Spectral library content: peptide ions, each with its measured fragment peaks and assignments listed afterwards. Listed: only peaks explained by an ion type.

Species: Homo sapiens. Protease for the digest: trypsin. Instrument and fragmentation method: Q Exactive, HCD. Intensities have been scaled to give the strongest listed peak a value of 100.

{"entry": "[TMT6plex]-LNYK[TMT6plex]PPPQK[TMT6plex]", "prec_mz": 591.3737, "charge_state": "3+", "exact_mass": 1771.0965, "masses": [230.17,315.26,343.25,376.28,457.30,489.31,601.39,698.44,795.50], "heights": [100,12,18,26,11,17,22,24,30], "assignment": ["intact tag","a1","b1","y1","b2","b4 2+","y3","y4","y5"]}
Estimated probability: 99%

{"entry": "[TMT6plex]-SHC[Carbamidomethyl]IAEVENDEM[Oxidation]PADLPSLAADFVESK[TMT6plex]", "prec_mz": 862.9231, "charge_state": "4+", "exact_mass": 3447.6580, "masses": [110.07,120.08,167.08,185.09,230.17,284.12,369.21,376.28,399.71,463.31,464.23,555.28,574.34,592.35,614.29,691.42,692.82,727.38,757.34,798.42,830.86,838.49,927.46,953.52,972.42,1024.56,1026.53,1155.57], "heights": [10,57,9,10,38,39,12,59,10,64,29,23,12,100,12,41,25,17,19,17,23,17,25,18,17,14,21,14], "assignment": ["immonium H","immonium F","internal PS-H2O","internal PS","intact tag","internal PAD","internal PSLA","y1","b5 2+","y2","b6 2+","internal PSLAAD","y3-H2O","y3","b3","y4","b10 2+","b4","b11 2+","b5","b12 2+","y5","b6","y6","b15 2+","y7","b7","b8"]}
Estimated probability: 99%

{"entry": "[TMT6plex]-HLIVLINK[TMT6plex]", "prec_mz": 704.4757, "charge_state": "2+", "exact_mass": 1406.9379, "masses": [110.07,230.17,326.24,339.24,367.23,376.28,452.32,480.31,490.32,593.40,603.40,692.47,716.49,805.55,815.56,928.64,1041.72], "heights": [8,100,6,17,52,19,7,42,25,32,21,25,24,14,23,18,12], "assignment": ["immonium H","intact tag","internal LIV","a1","b1","y1","a2","b2","y2","b3","y3","b4","y4","b5","y5","y6","y7"]}
Estimated probability: 99%

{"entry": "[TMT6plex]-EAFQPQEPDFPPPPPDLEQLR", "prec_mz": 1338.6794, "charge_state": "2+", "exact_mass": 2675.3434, "masses": [175.12,230.17,331.22,359.21,430.25,549.32,577.32,658.39,677.39,705.38,930.48,967.51,1059.53,1064.57,1161.63,1258.68,1271.61,1405.76,1617.83], "heights": [20,47,12,23,29,12,47,50,28,100,15,17,33,24,31,59,21,35,25], "assignment": ["y1","intact tag","a1","b1","b2","a3","b3","y5","a4","b4","b6","y8","b7","y9","y10","y11","b9","y12","y14"]}
Estimated probability: 99%

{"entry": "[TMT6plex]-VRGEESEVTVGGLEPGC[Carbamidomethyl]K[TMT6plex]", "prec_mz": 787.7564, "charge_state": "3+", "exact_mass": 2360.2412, "masses": [230.17,345.69,376.28,508.77,536.31,558.30,593.33,599.82,608.82,649.35,658.36,686.87,690.38,715.38,801.42,819.43,989.53,1016.52,1046.56,1115.59,1198.63,1199.62,1216.65,1429.75], "heights": [40,18,26,25,11,20,25,27,29,8,9,16,100,29,9,11,7,18,15,7,8,6,10,9], "assignment": ["intact tag","y4 2+","y1","b7 2+","y2","b8 2+","y3","b9-H2O 2+","b9 2+","b10-H2O 2+","b10 2+","b11 2+","y4","b12 2+","y5-H2O","y5","y7","b7","y8","b8","b9-H2O","b9-NH3","b9","b12"]}
Estimated probability: 99%